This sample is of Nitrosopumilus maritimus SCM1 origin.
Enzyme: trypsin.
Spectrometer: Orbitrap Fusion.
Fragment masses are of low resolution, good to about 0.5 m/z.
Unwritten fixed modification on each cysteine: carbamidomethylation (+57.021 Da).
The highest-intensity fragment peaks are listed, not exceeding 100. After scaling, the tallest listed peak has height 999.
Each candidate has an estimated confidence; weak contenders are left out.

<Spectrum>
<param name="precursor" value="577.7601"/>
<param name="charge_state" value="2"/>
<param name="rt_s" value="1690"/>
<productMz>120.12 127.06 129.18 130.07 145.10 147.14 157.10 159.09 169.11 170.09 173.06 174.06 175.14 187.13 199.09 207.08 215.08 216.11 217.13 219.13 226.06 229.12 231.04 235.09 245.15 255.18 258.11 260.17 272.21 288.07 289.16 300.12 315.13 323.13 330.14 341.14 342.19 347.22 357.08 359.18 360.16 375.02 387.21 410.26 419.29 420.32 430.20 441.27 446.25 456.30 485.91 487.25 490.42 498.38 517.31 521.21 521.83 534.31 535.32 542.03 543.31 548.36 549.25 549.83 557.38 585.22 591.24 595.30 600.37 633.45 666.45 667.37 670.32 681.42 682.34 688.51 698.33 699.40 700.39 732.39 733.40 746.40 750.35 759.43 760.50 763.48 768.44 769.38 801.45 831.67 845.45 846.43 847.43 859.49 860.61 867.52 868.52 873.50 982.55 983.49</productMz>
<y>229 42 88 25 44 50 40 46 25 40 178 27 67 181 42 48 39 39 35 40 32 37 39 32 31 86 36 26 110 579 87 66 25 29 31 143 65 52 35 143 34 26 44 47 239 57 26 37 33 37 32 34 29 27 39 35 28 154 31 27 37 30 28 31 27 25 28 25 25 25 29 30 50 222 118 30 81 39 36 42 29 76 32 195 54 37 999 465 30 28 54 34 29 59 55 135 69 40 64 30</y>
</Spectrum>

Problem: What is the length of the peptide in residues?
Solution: Residues: 10.

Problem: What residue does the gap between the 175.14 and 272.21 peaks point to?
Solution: A gap of 97.07 fits proline (P), residue mass 97.05.

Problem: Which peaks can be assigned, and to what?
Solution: y1 +R 175.14 | y2 +P 272.21 | y3 +F 419.29 | y4 +D 534.31 | y5 +F 681.42 | y5^2 341.14 | y6 +S 768.44 | y7 +V 867.52 | y8 +D 982.55 | b2 +GD 173.06 | b3 +D 288.07 | b4 +V 387.21 | y2-17 255.18 | y4-17 517.31 | b5-18 456.30 | a2 145.10 | a3 260.17 | a4 359.18 | imm F 120.12 | y3+i 420.32 | y4+i 535.32 | y5+i 682.34 | y6+i 769.38 | y7+i 868.52 | y8+i 983.49

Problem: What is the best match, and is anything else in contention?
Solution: GDDVSFDFPR
Estimated confidence: high

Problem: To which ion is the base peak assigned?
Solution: Ion y6 is the peak at m/z 768.44: the last 6 residues (SFDFPR), charge 1+.